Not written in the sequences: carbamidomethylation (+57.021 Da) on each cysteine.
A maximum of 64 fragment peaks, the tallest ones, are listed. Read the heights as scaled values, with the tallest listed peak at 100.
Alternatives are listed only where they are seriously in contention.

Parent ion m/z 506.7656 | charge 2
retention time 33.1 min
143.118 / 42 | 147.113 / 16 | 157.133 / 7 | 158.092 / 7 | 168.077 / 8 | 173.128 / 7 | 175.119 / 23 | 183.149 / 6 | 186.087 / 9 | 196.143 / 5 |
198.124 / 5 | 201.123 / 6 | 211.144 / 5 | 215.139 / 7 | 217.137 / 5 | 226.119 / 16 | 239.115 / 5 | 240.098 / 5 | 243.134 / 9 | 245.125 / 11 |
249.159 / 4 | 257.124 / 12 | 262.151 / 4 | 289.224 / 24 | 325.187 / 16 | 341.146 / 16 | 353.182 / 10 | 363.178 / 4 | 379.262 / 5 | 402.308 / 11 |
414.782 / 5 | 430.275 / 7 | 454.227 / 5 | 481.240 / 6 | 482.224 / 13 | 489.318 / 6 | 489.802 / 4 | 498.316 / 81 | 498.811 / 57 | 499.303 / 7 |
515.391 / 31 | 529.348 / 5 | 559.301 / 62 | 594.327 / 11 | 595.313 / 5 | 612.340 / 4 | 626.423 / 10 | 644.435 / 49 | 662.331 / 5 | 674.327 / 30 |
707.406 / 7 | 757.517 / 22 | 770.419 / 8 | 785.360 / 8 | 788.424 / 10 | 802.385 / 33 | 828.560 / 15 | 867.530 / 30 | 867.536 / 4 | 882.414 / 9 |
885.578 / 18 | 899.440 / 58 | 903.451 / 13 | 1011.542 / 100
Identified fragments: y1 (175.119), y3 (363.178), y5 (559.301), y6 (674.327), y7 (802.385), y8 (899.440), b2 (211.144), b4 (454.227), y1-NH3 (158.092), y7-NH3 (785.360), y8-NH3 (882.414), a2 (183.149), internal-PQD (341.146)
Putative IDs:
#1 LPQDPVGMR 99%
Mods: none; Molecular formula: C43H73N13O13S; Monoisotopic mass: 1011.5172 Da; Mass error: -0.5 ppm; Bond coverage: 6 of 8; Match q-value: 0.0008; Species: Homo sapiens; Observed mass: 1011.517 Da

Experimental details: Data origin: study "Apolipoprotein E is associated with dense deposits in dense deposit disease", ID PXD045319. Species: Homo sapiens. The study compares the glomerular proteome of two forms of C3 glomerulopathy, dense deposit disease and C3 glomerulonephritis, to explain why deposits appear dense only in dense deposit disease. Glomeruli were laser-microdissected from kidney biopsies of patient cases and controls and analysed by label-free LC-MS/MS. Sample details: material: laser-microdissected glomeruli (FFPE kidney biopsy); clinical group: dense deposit disease. The proteins were cleaved with trypsin.